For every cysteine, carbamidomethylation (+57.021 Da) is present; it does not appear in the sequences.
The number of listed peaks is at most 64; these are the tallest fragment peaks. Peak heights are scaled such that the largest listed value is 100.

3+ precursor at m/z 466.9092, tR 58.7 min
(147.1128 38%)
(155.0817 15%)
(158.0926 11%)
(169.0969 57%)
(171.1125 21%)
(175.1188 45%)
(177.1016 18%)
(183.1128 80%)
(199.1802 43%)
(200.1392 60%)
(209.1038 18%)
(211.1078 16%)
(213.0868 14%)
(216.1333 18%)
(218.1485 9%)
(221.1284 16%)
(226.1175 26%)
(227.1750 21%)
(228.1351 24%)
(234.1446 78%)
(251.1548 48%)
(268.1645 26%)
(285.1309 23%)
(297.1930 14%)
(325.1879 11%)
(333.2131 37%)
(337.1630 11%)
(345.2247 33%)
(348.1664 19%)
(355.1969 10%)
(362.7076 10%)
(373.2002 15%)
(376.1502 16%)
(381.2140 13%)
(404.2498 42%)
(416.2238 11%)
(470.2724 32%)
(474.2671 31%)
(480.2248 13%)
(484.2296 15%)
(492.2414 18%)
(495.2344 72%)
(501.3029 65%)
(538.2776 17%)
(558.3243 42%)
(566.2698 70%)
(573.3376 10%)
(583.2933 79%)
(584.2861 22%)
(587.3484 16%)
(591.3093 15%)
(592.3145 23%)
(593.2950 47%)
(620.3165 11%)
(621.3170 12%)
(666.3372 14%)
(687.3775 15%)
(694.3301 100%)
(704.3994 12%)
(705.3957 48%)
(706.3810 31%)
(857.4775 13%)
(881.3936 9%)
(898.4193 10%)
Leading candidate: (pyro)-EVFHAQFGPAVSK
How sure: 65%
Alternatives: none of these [35%]
Peak identities:
y1: 147.1128
int(GP): 155.0817
int(PA): 169.0969
int(AV): 171.1125
a2: 183.1128
int(HA): 209.1038
b2: 211.1078
y2-H2O: 216.1333
int(GPA): 226.1175
y2: 234.1446
y5^2: 251.1548
int(PAV): 268.1645
int(GPAV): 325.1879
y3: 333.2131
int(HAQ): 337.1630
int(PAVS): 355.1969
y4: 404.2498
int(FHAQ): 484.2296
b4: 495.2344
y5: 501.3029
a5: 538.2776
y6: 558.3243
b5: 566.2698
b11^2: 583.2933
a6: 666.3372
y7-H2O: 687.3775
b6: 694.3301
y7: 705.3957
b8-NH3: 881.3936
b8: 898.4193

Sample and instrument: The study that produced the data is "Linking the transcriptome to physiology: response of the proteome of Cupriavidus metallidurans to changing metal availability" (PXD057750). This one is from Cupriavidus metallidurans CH34. Protease: trypsin. The mass spectrometer used was Orbitrap Exploris 480, with HCD as the fragmentation method.